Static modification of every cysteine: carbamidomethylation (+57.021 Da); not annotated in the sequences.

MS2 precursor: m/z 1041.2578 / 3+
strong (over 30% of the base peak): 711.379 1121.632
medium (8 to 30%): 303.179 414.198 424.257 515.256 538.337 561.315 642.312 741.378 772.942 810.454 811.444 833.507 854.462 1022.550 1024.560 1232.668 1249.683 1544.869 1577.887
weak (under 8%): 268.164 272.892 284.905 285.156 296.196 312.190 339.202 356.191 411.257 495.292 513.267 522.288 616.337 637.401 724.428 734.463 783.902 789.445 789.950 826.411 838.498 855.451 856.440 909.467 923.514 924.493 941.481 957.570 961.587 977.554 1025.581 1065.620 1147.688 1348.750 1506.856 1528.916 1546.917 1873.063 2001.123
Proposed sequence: NVAEVEVLSVKPAVAAPVVQPTLVPVPDGAR
Match confidence: about even, 50%
Could also be: NVAEVEVISVKPAVAAPVVQPTLVPVPDGAR (about even, 50%)
Precursor neutral mass: 3120.752 Da
Peaks accounted for for the leading candidate: 268.164: int. PAV, 285.156: b3, 296.196: int. PVV, 303.179: y3, 312.190: int. PTL, 339.202: int. PAVA, 356.191: y7 2+, 411.257: int. PTLV, 414.198: b4, 424.257: int. PVVQ, 513.267: b5, 515.256: y5, 561.315: y11 2+, 616.337: y12-H2O 2+, 642.312: b6, 711.379: y7, 724.428: y14 2+, 741.378: b7, 772.942: y15 2+, 789.445: b16 2+, 789.950: b16 2+ isotope, 810.454: y8, 854.462: b8, 923.514: y9, 941.481: b9, 977.554: y20 2+, 1022.550: b10-H2O, 1024.560: y10, 1121.632: y11, 1232.668: y12-NH3, 1249.683: y12, 1348.750: y13, 1506.856: b15, 1544.869: y15, 1577.887: b16, 1873.063: b19, 2001.123: b20

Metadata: The sample comes from Myxococcus xanthus DK 1622. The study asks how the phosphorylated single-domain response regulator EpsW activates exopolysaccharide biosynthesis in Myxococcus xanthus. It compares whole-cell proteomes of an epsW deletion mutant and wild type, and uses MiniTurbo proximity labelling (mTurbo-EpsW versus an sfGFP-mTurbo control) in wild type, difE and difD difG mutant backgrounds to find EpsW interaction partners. The sample: strain: DK1622 background; material: cells. Digestion enzyme: trypsin. Instrument used: Orbitrap Exploris 480. Fragmentation used: HCD.